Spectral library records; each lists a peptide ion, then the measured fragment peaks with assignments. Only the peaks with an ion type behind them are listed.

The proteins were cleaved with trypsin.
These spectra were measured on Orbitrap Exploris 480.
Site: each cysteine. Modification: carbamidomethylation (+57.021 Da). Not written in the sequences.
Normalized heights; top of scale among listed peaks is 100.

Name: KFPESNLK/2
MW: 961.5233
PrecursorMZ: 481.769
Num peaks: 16
101.11 4 a1
102.05 3 imm(E)
120.08 12 imm(F)
129.10 100 y1-H2O
130.09 11 y1-NH3
147.11 12 y1
258.16 4 b2-H2O
276.17 5 b2
344.19 7 y6++
428.18 4 int(PESN)
461.27 8 y4
541.26 5 int(PESNL)
590.32 5 y5
669.36 4 y6-H2O
687.37 49 y6
834.44 9 y7
Confidence in the match: 99%

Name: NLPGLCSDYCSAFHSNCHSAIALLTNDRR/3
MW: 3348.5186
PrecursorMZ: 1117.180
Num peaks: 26
155.08 27 int(PG)
175.12 20 y1
200.14 100 a2
228.13 18 b2
268.16 17 int(LPG)
325.19 7 b3
331.22 29 y2
428.19 10 int(PGLC)
479.78 7 y8++
630.25 14 int(PGLCSD)
864.43 15 y15++
932.96 14 y16++
1006.50 9 y17++
1041.48 80 y27+++
1085.54 11 y19++
1165.55 10 y20++
1238.56 6 y21-NH3++
1247.08 23 y21++
1339.60 6 y23-NH3++
1348.11 18 y23++
1419.62 7 y24-NH3++
1428.13 23 y24++
1484.66 6 y25++
1513.18 9 y26++
1553.20 10 y27-NH3++
1561.70 30 y27++
Confidence in the match: 99%

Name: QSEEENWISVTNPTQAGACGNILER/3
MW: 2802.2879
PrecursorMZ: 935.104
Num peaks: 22
101.07 13 a1
102.05 12 imm(E)
133.04 12 imm(C(cam))
159.09 14 imm(W)
175.12 19 y1
216.10 14 b2
217.08 10 int(SE)
309.16 14 int(PTQ-H2O)
327.17 17 int(PTQ)
417.25 16 y3
431.22 12 y7++
693.84 29 y13++
701.39 27 y6
861.42 41 y7
886.32 32 b7-NH3
932.46 22 y8
989.48 100 y9
1016.43 12 b8
1060.52 84 y10
1188.58 41 y11
1289.62 13 y12
1386.68 39 y13
Confidence in the match: 99%

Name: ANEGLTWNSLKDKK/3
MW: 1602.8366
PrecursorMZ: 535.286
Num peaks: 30
102.05 16 imm(E)
129.10 100 y1-H2O
130.09 25 y1-NH3
143.12 21 int(GL-CO)
147.11 49 y1
158.09 21 a2
159.09 44 imm(W)
169.06 65 b2-NH3
171.11 13 int(GL)
186.09 90 b2
187.07 13 int(EG)
244.09 15 int(NE)
260.14 31 int(TW-CO)
275.21 61 y2
288.13 19 int(TW)
298.10 21 b3-NH3
355.12 30 b4-NH3
372.22 12 y3-H2O
390.23 17 y3
509.79 22 y8++
560.31 62 y9++
616.85 16 y10++
645.36 32 y11++
700.88 20 y12-H2O++
709.89 20 y12++
718.44 28 y6
815.47 14 y7-NH3
832.49 65 y7
1018.57 37 y8
1119.61 30 y9
Confidence in the match: 99%